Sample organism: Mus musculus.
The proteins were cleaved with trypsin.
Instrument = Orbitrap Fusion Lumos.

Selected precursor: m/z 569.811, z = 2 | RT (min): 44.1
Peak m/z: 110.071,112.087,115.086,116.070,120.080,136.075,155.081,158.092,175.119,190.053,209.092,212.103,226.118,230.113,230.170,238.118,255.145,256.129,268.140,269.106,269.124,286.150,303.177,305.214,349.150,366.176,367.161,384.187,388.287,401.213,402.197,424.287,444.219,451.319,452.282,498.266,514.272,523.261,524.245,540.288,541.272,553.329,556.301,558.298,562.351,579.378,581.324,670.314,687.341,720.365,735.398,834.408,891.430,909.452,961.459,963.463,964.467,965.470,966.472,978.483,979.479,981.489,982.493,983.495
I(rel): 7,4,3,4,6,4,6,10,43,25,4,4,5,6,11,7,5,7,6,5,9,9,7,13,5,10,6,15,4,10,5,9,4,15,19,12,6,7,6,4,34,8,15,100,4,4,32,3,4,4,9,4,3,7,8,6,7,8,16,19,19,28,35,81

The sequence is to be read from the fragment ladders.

The neutral mass calculated from the precursor m/z 569.811 and charge 2+ is 1137.607 Da.

y ladder, read from the C-terminal end, beginning with water plus a proton (19.018):
y1 175.119: +156.101 = R
y2 303.177: +128.058 = Q
y(n) 558.298: +255.121 = residues not identified by this step
y(n) 687.341: +129.043 = E
How far from the last y ion to MH+? 451.27 = F with the terminal +304.21

Reading the b ions from the N-terminus, with a proton (1.007) as the start:
b1 452.282: +451.275 = F with the terminal +304.21
b2 581.324: +129.042 = E
b4 735.398: +154.074 = tentatively G + P, order unknown
Between the last b ion and the whole peptide (MH+ - H2O): 385.21 = residues not identified by this step

Joining the ladders at b 735.398 and y 303.177: 101.05 = T

These steps get as far as [TMTpro]-FE(154.074 Da)TQR, leaving the gaps open.

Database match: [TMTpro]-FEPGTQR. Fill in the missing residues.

PG accounts for the 154.074 gap (calc. 154.074).
Calculated mass 1137.610 Da; observed 1137.607 Da.

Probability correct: 0.98
Annotated peaks: 558.30 (y(5)); 175.12 (y(1)); 541.27 (y(5)-NH3); 581.32 (b(2)); 452.28 (b(1)); 384.19 (PGTQ internal); 305.21 (tag ion); 158.09 (y(1)-NH3); 286.15 (y(2)-NH3); 735.40 (b(4)); 424.29 (a(1)); 553.33 (a(2)); 238.12 (PGT-H2O internal); 256.13 (PGT internal); 303.18 (y(2)); 120.08 (F immonium); 540.29 (y(5)-H2O); 687.34 (y(6)); 112.09 (R-NH3 immonium); 444.22 (y(4)-NH3); 670.31 (y(6)-NH3)